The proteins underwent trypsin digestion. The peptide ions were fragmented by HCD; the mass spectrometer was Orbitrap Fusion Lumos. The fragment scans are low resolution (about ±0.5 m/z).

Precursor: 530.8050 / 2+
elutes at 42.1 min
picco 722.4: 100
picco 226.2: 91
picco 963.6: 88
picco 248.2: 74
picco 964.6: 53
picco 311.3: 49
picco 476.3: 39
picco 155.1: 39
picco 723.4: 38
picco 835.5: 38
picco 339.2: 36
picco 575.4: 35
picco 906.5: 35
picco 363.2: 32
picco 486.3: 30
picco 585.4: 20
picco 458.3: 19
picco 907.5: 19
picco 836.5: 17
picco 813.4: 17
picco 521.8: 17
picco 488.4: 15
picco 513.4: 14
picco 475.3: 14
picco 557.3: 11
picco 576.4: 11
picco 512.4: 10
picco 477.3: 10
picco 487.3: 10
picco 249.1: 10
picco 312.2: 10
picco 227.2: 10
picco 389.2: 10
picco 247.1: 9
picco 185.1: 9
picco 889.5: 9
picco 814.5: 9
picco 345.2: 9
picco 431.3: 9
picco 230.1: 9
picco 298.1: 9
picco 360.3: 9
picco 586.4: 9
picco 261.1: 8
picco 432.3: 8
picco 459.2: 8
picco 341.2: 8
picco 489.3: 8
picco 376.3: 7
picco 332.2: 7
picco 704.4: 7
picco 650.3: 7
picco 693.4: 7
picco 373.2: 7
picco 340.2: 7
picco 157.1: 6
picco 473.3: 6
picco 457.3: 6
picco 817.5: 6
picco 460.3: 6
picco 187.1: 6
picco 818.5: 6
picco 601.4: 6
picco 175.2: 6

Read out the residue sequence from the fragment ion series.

The neutral mass of the precursor (m/z 530.8050, 2+) is 1059.595 Da.

The y ladder begins at 19.018 (water plus a proton) and is read from the C-terminus:
y2 248.2: +229.2 = tentatively D + N, or K/Q + T, order unknown
y3 363.2: +115.0 = D
y4 476.3: +113.1 = L/I
y5 575.4: +99.1 = V
y6 722.4: +147.0 = F
y7 835.5: +113.1 = L/I
y8 906.5: +71.0 = A
y9 963.6: +57.1 = G
From the final y ion to the full peptide (MH+): 97.0 = P

In the b series, reading runs from the N-terminus and begins at a proton (1.007):
b2 155.1: +154.1 = tentatively G + P, order unknown
b3 226.2: +71.1 = A
b4 339.2: +113.0 = L/I
b5 486.3: +147.1 = F
b6 585.4: +99.1 = V
b8 813.4: +228.0 = tentatively D + L/I, or E + V, or M + P, or N + N, order unknown
Whole peptide (MH+, less water) minus the last b ion: 229.2 = tentatively D + N, or K/Q + T, order unknown

Putting the steps together: PGALFVLD{229.2}. This is not a full sequence. Read L as L or I.

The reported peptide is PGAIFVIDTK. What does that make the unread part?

Gap 229.2 -> TK (229.143)
The whole peptide comes to 1059.596 Da, against 1059.595 measured.

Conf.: 0.99
Assignments: y6 (722.4); b3 (226.2); y9 (963.6); y2 (248.2); y9 isotope (964.6); a4 (311.3); y4 (476.3); b2 (155.1); y6 isotope (723.4); y7 (835.5); b4 (339.2); y5 (575.4); y8 (906.5); y3 (363.2); b5 (486.3); b6 (585.4); y4-H2O or a5 (458.3); y8 isotope (907.5); y7 isotope (836.5); b8 (813.4); precursor-H2O++ (521.8); y5-H2O or a6 (557.3); y5 isotope (576.4); y4 isotope (477.3); b5 isotope (487.3); y8-NH3 (889.5); b8 isotope (814.5); y3-H2O (345.2); y2-H2O (230.1); b6 isotope (586.4); y6-H2O (704.4); y9-H2O++ (473.3); y7-H2O (817.5)